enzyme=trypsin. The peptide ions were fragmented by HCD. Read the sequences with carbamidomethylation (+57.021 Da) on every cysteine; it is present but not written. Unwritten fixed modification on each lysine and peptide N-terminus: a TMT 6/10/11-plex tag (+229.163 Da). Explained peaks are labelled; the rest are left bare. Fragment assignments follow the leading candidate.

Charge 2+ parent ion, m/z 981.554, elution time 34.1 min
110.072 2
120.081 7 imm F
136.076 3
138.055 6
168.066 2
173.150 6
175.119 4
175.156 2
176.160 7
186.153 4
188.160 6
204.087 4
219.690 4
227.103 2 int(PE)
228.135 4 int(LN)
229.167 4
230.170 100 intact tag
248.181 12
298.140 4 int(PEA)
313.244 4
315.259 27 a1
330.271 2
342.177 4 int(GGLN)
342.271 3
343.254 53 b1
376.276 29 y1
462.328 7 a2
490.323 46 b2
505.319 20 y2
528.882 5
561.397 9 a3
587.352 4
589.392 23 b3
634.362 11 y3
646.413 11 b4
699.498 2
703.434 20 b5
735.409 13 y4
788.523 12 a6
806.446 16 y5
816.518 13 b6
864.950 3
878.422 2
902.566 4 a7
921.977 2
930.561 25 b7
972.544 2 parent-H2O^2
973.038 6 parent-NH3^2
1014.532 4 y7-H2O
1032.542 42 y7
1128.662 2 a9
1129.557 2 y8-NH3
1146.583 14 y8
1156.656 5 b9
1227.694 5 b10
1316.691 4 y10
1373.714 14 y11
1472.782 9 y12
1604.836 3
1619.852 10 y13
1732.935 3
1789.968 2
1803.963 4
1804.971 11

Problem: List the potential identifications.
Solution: IFVGGLNPEATEEK [firm]